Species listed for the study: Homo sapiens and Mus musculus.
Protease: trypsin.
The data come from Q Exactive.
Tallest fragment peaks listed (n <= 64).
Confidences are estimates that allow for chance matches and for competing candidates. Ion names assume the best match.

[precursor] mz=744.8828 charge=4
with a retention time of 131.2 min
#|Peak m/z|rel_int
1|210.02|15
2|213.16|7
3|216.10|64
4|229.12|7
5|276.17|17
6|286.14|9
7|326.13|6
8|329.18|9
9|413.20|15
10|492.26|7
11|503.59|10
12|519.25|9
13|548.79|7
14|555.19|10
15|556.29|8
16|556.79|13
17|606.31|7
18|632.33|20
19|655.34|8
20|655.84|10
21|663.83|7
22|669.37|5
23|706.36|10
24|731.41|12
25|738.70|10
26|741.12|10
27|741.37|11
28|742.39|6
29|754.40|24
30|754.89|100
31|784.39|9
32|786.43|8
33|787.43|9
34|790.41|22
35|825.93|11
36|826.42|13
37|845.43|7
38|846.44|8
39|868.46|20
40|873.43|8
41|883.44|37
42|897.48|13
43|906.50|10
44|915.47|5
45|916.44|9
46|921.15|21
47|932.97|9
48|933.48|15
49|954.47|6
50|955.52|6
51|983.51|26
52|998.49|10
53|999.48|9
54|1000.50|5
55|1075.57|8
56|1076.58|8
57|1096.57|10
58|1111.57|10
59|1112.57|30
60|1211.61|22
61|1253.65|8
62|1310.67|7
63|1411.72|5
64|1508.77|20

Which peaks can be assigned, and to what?
  276.17 y2 +TR
  519.25 y4 +NE
  632.33 y5 +L
  731.41 y6 +V
  868.46 y7 +H
  1096.57 y9 +LN(+0.98)
  548.79 y9^2
  1211.61 y10 +D
  606.31 y10^2
  1310.67 y11 +V
  655.84 y11^2
  1411.72 y12 +T
  706.36 y12^2
  1508.77 y13 +P
  754.89 y13^2
  503.59 y13^3
  790.41 y14^2 +A
  825.93 y15^2 +A
  932.97 y17^2 +VD
  921.15 y25^3
  216.10 b2 +SQ
  329.18 b3 +L
  492.26 b9^2
  1112.57 b10 +E
  556.79 b10^2
  663.83 b12^2 +VD
  213.16 internal VL
  229.12 internal VE
  286.14 internal LGD
  413.20 internal PTVD
  826.42 y15^2 iso1

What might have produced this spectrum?
SQLGDRLNVEVDAAPTVDLN(+0.98)HVLNETR
Estimated confidence: probable
Other candidates: none close

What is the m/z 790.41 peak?
The peak at m/z 790.41 belongs to y14^2, i.e. the last 14 residues (APTVDLNHVLNETR), charge 2+.